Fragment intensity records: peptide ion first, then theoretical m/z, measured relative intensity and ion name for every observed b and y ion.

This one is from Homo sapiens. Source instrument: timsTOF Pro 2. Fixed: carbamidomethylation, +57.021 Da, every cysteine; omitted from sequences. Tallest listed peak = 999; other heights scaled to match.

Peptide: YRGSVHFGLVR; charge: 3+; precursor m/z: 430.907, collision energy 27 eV
350.680	235	b6 2+
364.714	261	y6 2+
387.271	469	y3
444.293	842	y4
452.725	521	b8 2+
464.225	799	b4
486.275	226	y9 2+
563.294	990	b5
591.361	999	y5
700.353	191	b6
728.420	382	y6
827.489	443	y7

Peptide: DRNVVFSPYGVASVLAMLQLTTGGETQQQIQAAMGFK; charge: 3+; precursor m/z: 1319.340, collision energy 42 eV
351.203	999	y3
584.315	469	b5
752.376	979	y7
993.519	999	y9
1354.192	469	b26 2+

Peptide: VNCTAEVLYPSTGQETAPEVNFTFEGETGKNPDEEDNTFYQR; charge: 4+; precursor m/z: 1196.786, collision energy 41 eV
546.234	785	b5
675.277	205	b6
774.345	98	b7
887.429	250	b8
1050.492	999	b9
1189.014	606	y20 2+
1234.577	89	b11
1319.570	419	y22 2+
1433.626	419	y24 2+
1482.152	508	y25 2+
1517.671	98	y26 2+
1568.194	223	y27 2+

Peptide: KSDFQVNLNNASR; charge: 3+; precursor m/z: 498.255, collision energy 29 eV
262.151	146	y2
303.648	682	b5 2+
331.161	414	b3
447.231	999	y4
478.230	609	b4
561.274	889	y5
581.802	402	y10 2+
606.288	975	b5
674.358	707	y6
705.357	292	b6
788.401	122	y7
819.400	122	b7

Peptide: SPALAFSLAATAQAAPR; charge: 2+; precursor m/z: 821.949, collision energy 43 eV
256.129	999	b3
272.172	254	y2
343.209	641	y3
369.213	726	b4
414.246	254	y4
440.250	933	b5
542.305	744	y5
587.319	848	b6
613.342	707	y6
674.351	481	b7
714.389	273	y7
785.426	537	y8
787.435	330	b8
856.464	716	y9
858.472	226	b9
969.548	547	y10
1056.580	443	y11
1203.648	961	y12
1274.685	113	y13
1371.727	104	b15
1387.769	94	y14